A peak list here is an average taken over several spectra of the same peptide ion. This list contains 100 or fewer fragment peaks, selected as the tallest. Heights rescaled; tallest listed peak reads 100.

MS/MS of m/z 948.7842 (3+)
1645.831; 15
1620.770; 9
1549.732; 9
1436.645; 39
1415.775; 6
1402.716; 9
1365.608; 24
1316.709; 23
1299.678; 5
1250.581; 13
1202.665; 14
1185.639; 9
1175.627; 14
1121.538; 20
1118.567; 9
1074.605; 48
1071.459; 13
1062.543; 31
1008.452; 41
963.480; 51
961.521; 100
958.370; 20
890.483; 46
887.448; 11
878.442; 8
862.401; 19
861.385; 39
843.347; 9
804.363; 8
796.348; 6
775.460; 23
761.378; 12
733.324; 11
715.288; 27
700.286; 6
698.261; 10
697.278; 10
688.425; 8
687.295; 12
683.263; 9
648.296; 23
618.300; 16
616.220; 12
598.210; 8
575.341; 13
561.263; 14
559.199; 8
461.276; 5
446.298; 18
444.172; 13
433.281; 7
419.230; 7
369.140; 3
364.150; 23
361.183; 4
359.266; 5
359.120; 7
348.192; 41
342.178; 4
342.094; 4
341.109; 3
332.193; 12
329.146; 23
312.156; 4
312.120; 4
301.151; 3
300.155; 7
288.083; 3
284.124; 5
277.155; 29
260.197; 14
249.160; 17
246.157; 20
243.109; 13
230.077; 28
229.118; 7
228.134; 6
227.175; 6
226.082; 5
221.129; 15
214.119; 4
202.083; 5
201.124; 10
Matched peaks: 260.197 y2, 359.266 y3, 446.298 y4, 575.341 y5, 688.425 y6, 775.460 y7, 890.483 y8, 961.521 y9, 1074.605 y10, 1202.665 y11, 1316.709 y12, 1415.775 y13, 1645.831 y15, 887.448 y16(2+), 230.077 b2, 329.146 b3, 444.172 b4, 559.199 b5, 616.220 b6, 715.288 b7, 843.347 b8, 958.370 b9, 1071.459 b10, 1185.639 y11-NH3, 1299.678 y12-NH3, 878.442 y16-H2O(2+), 312.120 b3-NH3, 598.210 b6-H2O, 697.278 b7-H2O, 698.261 b7-NH3, 202.083 a2, 301.151 a3, 687.295 a7, 201.124 int SL, 214.119 int VN, 228.134 int VQ, 229.118 int DI, 243.109 int NQ, 288.083 int DDG, 300.155 int LAD, 342.178 int VNQ, 359.120 int QN(deam)D
Candidates, best first: {"NDVDDGVQDIQN(deam)DVNQLADSLESVLK": "near certain, 99%"}
Modifications: deamidation on N12
Formula: C117H190N32O50
Share of listed intensity explained: 50%
Residues whose order the peaks leave open: N1-D2, N12-D13, L25-K26

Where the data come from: The specimen is from Escherichia coli. Fragmentation by HCD.